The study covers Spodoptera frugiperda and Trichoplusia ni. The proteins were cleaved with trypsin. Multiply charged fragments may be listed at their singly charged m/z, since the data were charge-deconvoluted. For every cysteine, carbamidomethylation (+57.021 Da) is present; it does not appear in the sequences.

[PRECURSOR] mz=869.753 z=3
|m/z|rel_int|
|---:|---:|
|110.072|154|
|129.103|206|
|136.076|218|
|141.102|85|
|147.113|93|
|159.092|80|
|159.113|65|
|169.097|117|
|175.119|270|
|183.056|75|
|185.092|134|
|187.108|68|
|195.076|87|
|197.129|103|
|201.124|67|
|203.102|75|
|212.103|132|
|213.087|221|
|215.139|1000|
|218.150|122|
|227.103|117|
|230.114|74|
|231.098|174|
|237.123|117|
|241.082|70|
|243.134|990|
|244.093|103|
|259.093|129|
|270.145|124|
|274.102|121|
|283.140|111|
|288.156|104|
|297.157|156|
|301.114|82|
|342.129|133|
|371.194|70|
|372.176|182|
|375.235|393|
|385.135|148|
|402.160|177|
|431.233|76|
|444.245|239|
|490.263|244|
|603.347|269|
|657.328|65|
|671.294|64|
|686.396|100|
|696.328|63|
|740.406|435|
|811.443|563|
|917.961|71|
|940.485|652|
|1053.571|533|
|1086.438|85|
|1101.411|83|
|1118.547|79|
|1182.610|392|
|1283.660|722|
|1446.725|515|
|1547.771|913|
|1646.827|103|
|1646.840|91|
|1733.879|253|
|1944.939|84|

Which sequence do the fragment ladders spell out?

Neutral mass 2606.237 Da (precursor m/z 869.753, 3+).

y ladder from the C-terminus, baseline water + proton = 19.018:
y1 175.119: +156.101 = R
y3 375.235: +200.116 = a gap consistent with L/I + S, or T + V
y4 490.263: +115.028 = D
y5 603.347: +113.084 = L/I
y6 740.406: +137.059 = H
y7 811.443: +71.037 = A
y8 940.485: +129.042 = E
y9 1053.571: +113.086 = L/I
y10 1182.610: +129.039 = E
y11 1283.660: +101.050 = T
y12 1446.725: +163.065 = Y
y13 1547.771: +101.046 = T
y14 1646.840: +99.069 = V
y15 1733.879: +87.039 = S
From the final y ion to the whole peptide (MH+): 873.37 = unidentified residues

b series | from N-terminus | start H+ (1.007):
b2 243.134: +242.127 = a gap consistent with E + L/I, or K + N
b3 372.176: +129.042 = E

Across the two ladders, b 372.176 to the complement of y 1733.879: 502.20 = unidentified residues

From these steps alone: (242.127 Da)E(502.20 Da)SVTYTELEAHLD(200.116 Da)R. L is written for L/I.

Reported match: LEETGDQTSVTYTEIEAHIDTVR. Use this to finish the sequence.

242.127 Da is LE, whose residues add up to 242.127.
502.20 Da is TGDQT, whose residues add up to 502.202.
200.116 Da is TV, whose residues add up to 200.116.
The whole peptide comes to 2606.235 Da, against 2606.237 measured.

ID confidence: very strong, 99%
Peak assignments: 110.072 [H immonium]; 136.076 [Y immonium]; 159.113 [int. SV-CO]; 169.097 [int. SV-H2O]; 175.119 [y1]; 187.108 [int. SV]; 201.124 [int. VT]; 203.102 [int. ET-CO]; 212.103 [int. QT-H2O]; 213.087 [int. ET-H2O]; 215.139 [a2]; 230.114 [int. QT]; 231.098 [int. ET]; 237.123 [y4-NH3++]; 241.082 [int. EE-H2O]; 243.134 [b2]; 244.093 [int. DQ]; 259.093 [int. EE]; 270.145 [int. TSV-H2O]; 274.102 [int. TGD]; 288.156 [int. TSV]; 301.114 [int. GDQ]; 372.176 [b3]; 375.235 [y3]; 402.160 [int. TGDQ]; 490.263 [y4]; 603.347 [y5]; 740.406 [y6]; 811.443 [y7]; 917.961 [y16++]; 940.485 [y8]; 1053.571 [y9]; 1118.547 [y20++]; 1182.610 [y10]; 1283.660 [y11]; 1446.725 [y12]; 1547.771 [y13]; 1646.840 [y14]; 1733.879 [y15]